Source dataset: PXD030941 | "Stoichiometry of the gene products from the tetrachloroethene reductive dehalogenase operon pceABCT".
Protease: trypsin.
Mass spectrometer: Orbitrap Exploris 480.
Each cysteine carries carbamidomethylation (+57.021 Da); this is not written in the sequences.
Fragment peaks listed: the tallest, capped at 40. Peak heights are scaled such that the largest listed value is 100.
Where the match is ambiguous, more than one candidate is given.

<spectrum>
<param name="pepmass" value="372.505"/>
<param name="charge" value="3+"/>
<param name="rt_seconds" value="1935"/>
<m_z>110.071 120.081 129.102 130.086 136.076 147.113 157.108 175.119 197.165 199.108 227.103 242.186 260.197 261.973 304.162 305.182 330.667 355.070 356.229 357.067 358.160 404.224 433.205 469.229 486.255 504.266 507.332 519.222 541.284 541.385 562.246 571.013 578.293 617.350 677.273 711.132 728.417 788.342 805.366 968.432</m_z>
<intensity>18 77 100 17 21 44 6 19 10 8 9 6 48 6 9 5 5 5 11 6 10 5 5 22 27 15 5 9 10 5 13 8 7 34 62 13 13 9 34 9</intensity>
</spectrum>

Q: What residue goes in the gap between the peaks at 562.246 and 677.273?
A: The match is aspartate (D): gap 115.027, residue mass 115.027.

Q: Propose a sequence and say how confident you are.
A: FYKDEEER
Posterior probability: 99%

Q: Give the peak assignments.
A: Imm-F 120.081; y5 677.273; y6 805.366; Imm-Y 136.076; y1 175.119; y4 562.246; y6-NH3 788.342; y7 968.432; y2 304.162; y1-H2O 157.108; y3 433.205